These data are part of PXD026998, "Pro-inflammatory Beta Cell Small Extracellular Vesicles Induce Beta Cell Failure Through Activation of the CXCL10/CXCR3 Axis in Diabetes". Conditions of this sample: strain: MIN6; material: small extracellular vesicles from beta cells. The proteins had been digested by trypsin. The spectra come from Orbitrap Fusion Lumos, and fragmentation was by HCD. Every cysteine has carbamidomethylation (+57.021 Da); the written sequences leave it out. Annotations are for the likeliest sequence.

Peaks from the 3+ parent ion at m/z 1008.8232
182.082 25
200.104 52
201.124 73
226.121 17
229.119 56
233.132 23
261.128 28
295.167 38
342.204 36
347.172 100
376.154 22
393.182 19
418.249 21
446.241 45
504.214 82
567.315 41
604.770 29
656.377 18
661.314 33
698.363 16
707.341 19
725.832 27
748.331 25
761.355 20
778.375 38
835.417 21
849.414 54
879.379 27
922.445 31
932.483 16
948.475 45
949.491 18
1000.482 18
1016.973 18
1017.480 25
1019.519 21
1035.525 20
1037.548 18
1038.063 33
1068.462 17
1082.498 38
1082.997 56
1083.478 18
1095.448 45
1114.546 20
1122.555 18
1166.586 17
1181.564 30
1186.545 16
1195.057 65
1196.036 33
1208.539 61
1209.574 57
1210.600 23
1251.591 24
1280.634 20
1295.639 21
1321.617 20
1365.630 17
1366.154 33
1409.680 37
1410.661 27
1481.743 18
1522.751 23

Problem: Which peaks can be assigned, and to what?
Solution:
* 182.082 = y1+
* 233.132 = a2+
* 261.128 = b2+
* 295.167 = y2+
* 342.204 = internal DII
* 376.154 = b3+
* 504.214 = b4+
* 567.315 = internal PQLID
* 748.331 = b6+
* 879.379 = b7+
* 1016.973 = b18++
* 1017.480 = b18++ isotope
* 1082.498 = b19++
* 1082.997 = b19++ isotope
* 1095.448 = b9+
* 1186.545 = b21-NH3++
* 1195.057 = b21++
* 1208.539 = b10+
* 1251.591 = b22++
* 1321.617 = b11+
* 1365.630 = b24++

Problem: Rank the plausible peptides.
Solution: {"M[Oxidation]LDQPFMTDIIEASSISHMPQLIDIY": "99%"}